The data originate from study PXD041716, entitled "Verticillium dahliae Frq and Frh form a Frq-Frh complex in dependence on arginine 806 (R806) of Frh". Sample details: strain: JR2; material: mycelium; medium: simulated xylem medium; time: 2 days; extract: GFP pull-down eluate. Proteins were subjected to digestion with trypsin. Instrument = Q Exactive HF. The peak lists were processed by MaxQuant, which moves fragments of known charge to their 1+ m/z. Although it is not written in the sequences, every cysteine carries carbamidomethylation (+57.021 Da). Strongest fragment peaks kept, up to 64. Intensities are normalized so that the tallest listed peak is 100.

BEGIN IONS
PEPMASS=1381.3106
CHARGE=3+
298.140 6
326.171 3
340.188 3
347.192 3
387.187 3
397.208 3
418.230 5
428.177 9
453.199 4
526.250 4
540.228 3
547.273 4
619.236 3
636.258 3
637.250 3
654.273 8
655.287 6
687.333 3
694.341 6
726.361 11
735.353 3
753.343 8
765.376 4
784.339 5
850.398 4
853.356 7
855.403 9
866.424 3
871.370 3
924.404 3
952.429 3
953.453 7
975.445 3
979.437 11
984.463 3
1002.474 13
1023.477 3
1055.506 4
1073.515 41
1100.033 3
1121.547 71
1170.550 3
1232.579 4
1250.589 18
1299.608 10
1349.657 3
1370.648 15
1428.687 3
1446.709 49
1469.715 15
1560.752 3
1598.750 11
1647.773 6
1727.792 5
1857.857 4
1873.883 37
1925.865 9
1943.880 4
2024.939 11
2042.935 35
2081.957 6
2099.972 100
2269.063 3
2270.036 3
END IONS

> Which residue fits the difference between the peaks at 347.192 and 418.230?
That is a gap of 71.038, so it matches alanine (A) (residue mass 71.037).

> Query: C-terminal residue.
Residue: lysine (K).

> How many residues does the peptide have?
It contains 38 residues.

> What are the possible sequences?
KEEPEIEFAPEAVEEESVPEPESNPVEPASTAFEAAEK (confidence 0.99)

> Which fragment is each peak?
mz,ion
2099.972,y20
1121.547,y11
1446.709,y14
1073.515,b9
1873.883,y18
2042.935,b18
1250.589,y12
1469.715,b13
1370.648,b12
1002.474,b8
2024.939,b18-H2O
726.361,b6
1598.750,b14
1299.608,b11
855.403,b7
428.177,int(PESN)
1925.865,b17-H2O
654.273,int(PEPESN)
953.453,y9
2081.957,y20-H2O
1647.773,y16
298.140,b5-H2O++
694.341,y6
418.230,y4
1727.792,b15
765.376,y7
1943.880,b17
526.250,int(PEAVE)
547.273,y5
453.199,int(PEPE)
1232.579,y12-H2O
1055.506,b9-H2O
397.208,int(PEAV)
1560.752,y15
326.171,int(VPE)
866.424,y8
2269.063,b20
735.353,b13++
387.187,b3
347.192,y3
1100.033,y21++
1428.687,y14-H2O
1349.657,y13
984.463,b8-H2O
540.228,int(PEPES)
687.333,int(PEIEFA)
340.188,int(PEI)